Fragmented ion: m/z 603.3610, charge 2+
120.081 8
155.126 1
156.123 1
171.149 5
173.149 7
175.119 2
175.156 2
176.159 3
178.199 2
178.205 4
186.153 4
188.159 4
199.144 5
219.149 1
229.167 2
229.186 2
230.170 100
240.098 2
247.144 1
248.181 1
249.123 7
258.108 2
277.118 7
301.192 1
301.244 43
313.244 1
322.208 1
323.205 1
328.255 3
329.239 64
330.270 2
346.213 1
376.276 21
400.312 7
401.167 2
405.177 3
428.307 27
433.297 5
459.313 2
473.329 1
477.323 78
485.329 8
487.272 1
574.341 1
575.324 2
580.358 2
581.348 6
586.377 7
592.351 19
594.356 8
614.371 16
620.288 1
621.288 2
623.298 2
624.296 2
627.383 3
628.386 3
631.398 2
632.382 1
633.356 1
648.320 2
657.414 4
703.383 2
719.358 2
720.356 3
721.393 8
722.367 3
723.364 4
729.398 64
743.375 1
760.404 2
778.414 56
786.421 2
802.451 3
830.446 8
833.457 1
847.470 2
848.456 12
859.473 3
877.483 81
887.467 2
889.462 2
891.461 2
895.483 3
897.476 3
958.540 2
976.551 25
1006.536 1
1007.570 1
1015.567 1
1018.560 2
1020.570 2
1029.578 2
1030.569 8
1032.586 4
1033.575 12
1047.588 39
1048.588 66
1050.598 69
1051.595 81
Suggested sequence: (+229.16)-VVGEDTK(+229.16) (0.99)
Modifications: a TMT 6/10/11-plex tag on the N-terminus and a TMT 6/10/11-plex tag on K7; Precursor error: +0.5 ppm; Source protein: Apolipoprotein A-V (Apoa5, Q8C7G5); Position in protein: 148-154; Taxon: Mus musculus
Annotated peaks:
230.170  tag ion
301.244  a1
329.239  b1
376.276  y1
400.312  a2
401.167  internal VGED
428.307  b2
459.313  y2-H2O
477.323  y2
485.329  b3
574.341  y3-H2O
575.324  y3-NH3
586.377  a4
592.351  y3
594.356  prec-H2O^2
614.371  b4
703.383  y4-H2O
721.393  y4
729.398  b5
760.404  y5-H2O
778.414  y5
802.451  a6
830.446  b6
859.473  y6-H2O
877.483  y6

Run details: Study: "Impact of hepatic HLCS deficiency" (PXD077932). The sample material stems from Mus musculus. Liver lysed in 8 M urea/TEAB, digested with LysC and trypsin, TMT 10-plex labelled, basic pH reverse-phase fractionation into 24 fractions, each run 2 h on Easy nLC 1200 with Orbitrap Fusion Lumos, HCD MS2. Sample details: run type: fraction series; material: liver; genotype: Hlcs floxed; time: 24 h fasted; tmt mix: eGFP-injected control and iCre-injected Hlcs liver knockout; fraction: 15. The peptides come from proteins digested with trypsin. Instrument: Orbitrap Fusion Lumos (fragmentation by HCD).